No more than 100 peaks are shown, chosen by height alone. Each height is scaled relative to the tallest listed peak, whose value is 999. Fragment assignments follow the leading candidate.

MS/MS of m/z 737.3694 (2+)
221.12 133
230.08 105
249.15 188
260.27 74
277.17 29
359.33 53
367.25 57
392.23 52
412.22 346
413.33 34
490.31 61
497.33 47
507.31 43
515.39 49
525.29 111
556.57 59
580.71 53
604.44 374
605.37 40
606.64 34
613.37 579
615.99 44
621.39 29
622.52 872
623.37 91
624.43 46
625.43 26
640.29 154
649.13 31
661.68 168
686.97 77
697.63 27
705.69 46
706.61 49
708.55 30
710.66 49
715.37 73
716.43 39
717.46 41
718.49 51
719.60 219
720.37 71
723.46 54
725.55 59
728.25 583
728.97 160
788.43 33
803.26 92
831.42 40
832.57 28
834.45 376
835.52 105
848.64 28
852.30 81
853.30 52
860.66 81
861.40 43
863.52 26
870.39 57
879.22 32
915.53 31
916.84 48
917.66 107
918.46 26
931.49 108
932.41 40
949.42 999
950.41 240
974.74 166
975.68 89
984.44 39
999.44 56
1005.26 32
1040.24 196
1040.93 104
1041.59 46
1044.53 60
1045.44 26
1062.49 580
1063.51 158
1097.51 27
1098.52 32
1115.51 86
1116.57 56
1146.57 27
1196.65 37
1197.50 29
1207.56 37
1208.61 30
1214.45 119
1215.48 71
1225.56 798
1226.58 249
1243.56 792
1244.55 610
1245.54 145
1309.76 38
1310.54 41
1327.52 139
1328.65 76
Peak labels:
221.12  a2
249.15  b2
260.27  y2
359.33  y3
412.22  b3
413.33  b3 isotope
490.31  y4
497.33  a4
507.31  b4-H2O
525.29  b4
604.44  y5
605.37  y5 isotope
613.37  y10++
640.29  b5
715.37  y6-H2O
728.25  precursor-H2O++
834.45  y7
835.52  y7 isotope
852.30  b7-H2O
853.30  b7-H2O isotope
870.39  b7
931.49  y8-H2O
949.42  y8
950.41  y8 isotope
984.44  b8
1044.53  y9-H2O
1062.49  y9
1063.51  y9 isotope
1097.51  b9-H2O
1098.52  b9-NH3
1115.51  b9
1116.57  b9 isotope
1207.56  y10-H2O
1214.45  b10
1215.48  b10 isotope
1225.56  y10
1226.58  y10 isotope
1310.54  b11-NH3
1327.52  b11
1328.65  b11 isotope
Peptide: TFYLDTENMVLK
ID confidence: very high, 99%
Modified residues: none | Chemical formula: C67H104N14O21S | Error: +1.4 ppm | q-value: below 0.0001

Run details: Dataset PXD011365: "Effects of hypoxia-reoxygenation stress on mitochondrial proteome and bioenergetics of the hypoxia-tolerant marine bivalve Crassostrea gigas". The sample was prepared from Magallana gigas. Sample conditions: material: gill mitochondria; extract: phosphoprotein-enriched mitochondrial proteins. Peptides were produced with trypsin as the protease. Low-resolution MS/MS; allow 0.5 m/z on fragment masses.